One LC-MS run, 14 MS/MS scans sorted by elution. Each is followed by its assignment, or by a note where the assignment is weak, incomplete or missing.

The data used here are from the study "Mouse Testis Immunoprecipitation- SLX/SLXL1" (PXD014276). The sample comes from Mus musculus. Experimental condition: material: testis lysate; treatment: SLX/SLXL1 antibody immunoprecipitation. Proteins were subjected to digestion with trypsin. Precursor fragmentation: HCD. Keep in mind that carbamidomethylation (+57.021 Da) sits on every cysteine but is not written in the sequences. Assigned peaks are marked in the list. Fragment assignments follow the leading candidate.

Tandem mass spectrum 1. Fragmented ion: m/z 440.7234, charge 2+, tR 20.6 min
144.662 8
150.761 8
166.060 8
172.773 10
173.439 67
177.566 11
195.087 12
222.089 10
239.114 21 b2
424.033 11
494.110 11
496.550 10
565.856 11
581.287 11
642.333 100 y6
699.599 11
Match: THPQQGGR
How sure: 60%

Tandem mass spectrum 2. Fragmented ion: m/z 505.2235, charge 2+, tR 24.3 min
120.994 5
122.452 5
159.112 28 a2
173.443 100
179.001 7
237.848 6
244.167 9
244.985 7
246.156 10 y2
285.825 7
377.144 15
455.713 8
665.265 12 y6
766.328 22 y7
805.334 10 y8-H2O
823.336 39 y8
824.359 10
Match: SVGTSGCDAR
How sure: 90%
Modifications: only the fixed ones; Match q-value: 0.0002; Residues the ladder does not order: S1-V2, S5-D8, A9-R10

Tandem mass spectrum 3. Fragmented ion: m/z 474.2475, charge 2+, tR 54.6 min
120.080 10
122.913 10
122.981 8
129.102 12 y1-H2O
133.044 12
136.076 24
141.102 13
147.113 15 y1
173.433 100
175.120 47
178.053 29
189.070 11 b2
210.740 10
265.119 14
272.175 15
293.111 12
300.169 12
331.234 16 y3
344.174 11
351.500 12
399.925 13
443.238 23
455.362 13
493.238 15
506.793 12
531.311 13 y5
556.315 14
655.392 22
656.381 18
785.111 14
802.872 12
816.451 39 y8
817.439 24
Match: MGEVAEAIK
How sure: 98%
Modifications: none; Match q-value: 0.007; Residues the ladder does not order: E3-V4, A5-E6, A7-I8

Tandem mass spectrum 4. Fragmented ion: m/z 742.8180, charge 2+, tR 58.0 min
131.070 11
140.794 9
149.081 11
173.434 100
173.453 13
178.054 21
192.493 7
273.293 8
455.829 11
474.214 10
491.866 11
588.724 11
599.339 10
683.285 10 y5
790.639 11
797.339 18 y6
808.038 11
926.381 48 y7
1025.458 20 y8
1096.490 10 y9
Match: MEQAVENFNCSR
How sure: 90%
Modifications: only the fixed ones; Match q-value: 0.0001; Residues the ladder does not order: M1-Q3, F8-R12

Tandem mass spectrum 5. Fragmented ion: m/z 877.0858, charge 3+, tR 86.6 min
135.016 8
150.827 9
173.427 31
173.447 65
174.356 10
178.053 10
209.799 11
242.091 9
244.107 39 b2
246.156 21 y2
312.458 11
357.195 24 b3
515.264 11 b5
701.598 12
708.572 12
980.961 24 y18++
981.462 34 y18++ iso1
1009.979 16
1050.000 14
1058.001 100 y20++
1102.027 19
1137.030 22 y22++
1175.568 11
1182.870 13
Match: GWLASPGPGISQEEKEEEVGSTDAR
How sure: 60%

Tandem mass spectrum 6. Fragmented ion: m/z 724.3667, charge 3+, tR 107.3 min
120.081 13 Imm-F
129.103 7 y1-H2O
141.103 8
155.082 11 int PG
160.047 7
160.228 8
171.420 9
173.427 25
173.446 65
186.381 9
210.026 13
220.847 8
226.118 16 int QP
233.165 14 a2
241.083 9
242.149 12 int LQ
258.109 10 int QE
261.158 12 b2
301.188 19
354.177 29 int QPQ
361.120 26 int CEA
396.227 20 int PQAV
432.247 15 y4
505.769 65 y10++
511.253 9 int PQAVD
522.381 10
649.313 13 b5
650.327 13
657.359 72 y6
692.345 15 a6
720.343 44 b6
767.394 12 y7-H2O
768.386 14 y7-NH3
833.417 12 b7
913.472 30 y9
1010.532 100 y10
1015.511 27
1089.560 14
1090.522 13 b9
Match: LFVCEALQEAPGAQPQAVDK
How sure: 90%
Modifications: only the fixed ones; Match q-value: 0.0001; Residues the ladder does not order: L1-F2, V3-E5, Q8-E9, G12-Q14, P15-Q16, A17-K20

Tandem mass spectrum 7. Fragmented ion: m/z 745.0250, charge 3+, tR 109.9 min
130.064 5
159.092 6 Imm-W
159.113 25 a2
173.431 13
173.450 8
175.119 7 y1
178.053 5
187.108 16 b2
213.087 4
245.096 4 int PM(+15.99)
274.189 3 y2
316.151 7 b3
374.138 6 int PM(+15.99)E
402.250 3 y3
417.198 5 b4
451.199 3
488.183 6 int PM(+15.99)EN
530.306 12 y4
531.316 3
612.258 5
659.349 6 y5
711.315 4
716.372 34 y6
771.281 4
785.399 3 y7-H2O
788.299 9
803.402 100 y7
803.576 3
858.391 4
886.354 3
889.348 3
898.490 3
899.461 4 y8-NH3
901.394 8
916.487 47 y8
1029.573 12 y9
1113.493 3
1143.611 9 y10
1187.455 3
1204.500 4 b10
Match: SVETPM(+15.99)ENWNLLSGEQQVR
How sure: 98%
Modifications: oxidation on M6; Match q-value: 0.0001; Residues the ladder does not order: S1-V2, P5-W9

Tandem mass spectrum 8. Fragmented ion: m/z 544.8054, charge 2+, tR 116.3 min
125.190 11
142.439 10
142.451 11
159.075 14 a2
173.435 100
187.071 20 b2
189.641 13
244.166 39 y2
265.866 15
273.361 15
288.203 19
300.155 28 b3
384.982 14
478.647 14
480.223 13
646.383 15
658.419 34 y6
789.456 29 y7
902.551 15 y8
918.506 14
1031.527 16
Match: DALMISLTPK
How sure: 90%
Modifications: none; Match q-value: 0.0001; Residues the ladder does not order: D1-A2, I5-T8, P9-K10

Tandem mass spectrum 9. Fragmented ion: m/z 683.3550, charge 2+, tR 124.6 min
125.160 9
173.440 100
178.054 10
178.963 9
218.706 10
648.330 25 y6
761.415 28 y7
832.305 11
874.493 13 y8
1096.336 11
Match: QFDTLLASLDSR
How sure: 90%
Modifications: none; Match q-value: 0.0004; Residues the ladder does not order: Q1-T4, A7-R12

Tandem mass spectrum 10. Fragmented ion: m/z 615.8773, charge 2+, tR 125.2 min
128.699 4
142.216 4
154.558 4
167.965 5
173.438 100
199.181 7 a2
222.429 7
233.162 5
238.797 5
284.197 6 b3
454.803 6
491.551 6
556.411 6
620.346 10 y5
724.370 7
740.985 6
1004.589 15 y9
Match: LIGITLPTFQK
How sure: 90%
Modifications: none; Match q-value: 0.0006; Residues the ladder does not order: I4-L6, P7-K11

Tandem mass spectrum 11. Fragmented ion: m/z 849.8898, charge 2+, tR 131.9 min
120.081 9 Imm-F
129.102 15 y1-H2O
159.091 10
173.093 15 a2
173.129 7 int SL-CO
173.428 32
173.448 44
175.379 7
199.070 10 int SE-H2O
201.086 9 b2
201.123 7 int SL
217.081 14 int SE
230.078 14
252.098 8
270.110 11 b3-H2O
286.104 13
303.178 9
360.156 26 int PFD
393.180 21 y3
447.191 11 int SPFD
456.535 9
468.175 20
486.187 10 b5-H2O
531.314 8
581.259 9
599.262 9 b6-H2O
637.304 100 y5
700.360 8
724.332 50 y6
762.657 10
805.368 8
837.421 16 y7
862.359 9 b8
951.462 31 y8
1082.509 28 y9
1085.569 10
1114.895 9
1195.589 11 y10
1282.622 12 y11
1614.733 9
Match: EASESLMNLSPFDMK
How sure: 99%
Modifications: none; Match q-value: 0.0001; Residues the ladder does not order: E1-A2, S3-E4, P11-F12, D13-K15

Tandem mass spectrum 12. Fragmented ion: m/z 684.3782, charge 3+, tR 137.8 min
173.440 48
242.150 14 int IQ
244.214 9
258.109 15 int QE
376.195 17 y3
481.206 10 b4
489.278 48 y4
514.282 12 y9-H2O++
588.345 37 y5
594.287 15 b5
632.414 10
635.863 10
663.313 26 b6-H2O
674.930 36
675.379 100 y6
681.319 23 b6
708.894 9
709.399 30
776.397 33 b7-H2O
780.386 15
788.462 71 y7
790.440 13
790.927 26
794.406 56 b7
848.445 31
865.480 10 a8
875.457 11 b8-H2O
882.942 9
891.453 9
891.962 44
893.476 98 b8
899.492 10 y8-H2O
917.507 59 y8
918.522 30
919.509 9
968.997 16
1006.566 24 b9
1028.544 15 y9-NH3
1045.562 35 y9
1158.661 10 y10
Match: LHDDLSLVIQELSVINSR
How sure: 99%
Modifications: none; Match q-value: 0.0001; Residues the ladder does not order: L1-D4, N16-R18

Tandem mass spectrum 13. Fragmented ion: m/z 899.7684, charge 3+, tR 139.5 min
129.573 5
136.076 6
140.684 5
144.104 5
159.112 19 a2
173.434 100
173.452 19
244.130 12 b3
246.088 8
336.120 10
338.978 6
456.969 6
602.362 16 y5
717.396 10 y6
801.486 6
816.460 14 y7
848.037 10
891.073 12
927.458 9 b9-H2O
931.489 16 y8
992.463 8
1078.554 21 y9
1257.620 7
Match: SVGLMNLETNNSDMLFDVDGELRK
How sure: 90%
Modifications: none; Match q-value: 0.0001; Residues the ladder does not order: S1-G3, L4-L15, G20-K24

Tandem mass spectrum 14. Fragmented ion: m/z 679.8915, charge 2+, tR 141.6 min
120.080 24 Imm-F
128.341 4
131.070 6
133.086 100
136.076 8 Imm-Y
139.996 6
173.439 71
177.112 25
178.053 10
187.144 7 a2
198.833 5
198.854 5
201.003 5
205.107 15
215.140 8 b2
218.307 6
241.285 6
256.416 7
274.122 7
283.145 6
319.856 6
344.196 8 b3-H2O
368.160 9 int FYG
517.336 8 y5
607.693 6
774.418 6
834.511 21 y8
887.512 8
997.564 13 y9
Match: LTFYGFLVALSK
How sure: 90%
Modifications: none; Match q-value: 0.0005; Residues the ladder does not order: L1-T2, G5-L7, V8-K12